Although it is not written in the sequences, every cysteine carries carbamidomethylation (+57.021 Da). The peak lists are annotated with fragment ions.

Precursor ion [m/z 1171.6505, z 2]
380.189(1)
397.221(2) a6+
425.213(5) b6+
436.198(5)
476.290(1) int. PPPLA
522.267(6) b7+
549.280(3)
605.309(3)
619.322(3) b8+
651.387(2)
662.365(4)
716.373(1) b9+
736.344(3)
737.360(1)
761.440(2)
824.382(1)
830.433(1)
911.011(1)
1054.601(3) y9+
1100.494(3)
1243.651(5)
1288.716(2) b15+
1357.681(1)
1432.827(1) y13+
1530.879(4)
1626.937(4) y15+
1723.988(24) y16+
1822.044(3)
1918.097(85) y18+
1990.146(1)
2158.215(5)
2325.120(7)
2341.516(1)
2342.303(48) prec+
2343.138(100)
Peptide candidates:
* GGAPAAPPPPPPPLAPPLIMENLK [90%]
Chemical formula: C110H176N26O28S
Mass error: -0.2 ppm
Matched intensity: 54%
Cleavages seen: 6 of 23
Protein's organism: Homo sapiens
Neutral mass: 2341.286 Da

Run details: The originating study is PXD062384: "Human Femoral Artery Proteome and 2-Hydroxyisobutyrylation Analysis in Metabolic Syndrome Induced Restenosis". The material is from Homo sapiens. Peptides were generated by digestion with trypsin. Instrument | timsTOF Pro. Fragment m/z values are singly charged equivalents where a charge could be assigned, and as recorded otherwise.